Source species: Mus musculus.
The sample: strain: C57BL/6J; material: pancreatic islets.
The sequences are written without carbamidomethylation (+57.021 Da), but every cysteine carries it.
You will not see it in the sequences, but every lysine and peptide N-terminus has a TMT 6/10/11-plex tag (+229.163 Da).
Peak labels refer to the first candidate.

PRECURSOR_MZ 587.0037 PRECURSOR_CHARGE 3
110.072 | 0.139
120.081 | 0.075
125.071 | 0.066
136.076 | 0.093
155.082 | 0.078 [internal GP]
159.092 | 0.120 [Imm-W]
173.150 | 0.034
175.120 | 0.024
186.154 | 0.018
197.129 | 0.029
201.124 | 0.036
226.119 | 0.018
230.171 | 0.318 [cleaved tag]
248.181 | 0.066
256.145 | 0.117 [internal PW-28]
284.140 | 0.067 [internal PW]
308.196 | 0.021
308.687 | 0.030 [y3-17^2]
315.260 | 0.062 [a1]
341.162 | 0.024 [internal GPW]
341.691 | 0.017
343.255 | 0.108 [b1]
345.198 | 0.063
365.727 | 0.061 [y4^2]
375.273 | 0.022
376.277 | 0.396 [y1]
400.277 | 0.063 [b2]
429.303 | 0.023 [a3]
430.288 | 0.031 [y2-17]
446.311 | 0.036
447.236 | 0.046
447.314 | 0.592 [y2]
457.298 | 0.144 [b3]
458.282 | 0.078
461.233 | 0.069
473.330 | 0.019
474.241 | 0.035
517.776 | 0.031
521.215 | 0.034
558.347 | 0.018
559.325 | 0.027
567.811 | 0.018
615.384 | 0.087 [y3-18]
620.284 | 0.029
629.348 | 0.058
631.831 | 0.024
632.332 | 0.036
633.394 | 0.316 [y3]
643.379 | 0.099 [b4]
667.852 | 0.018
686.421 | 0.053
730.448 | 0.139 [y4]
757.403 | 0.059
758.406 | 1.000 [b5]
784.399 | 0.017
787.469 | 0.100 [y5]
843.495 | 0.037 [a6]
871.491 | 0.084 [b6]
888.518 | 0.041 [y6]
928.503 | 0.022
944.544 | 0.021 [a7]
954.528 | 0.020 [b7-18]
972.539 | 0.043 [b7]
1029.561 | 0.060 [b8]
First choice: LGGWN[Deamidated]ITGPWAK
Assignment confidence: 0.99
Modified residues: deamidation on N5
Formula: C78[13C]8H129N17[15N]2O20
Calculated monoisotopic mass: 1757.9870 Da
Matched intensity: 75%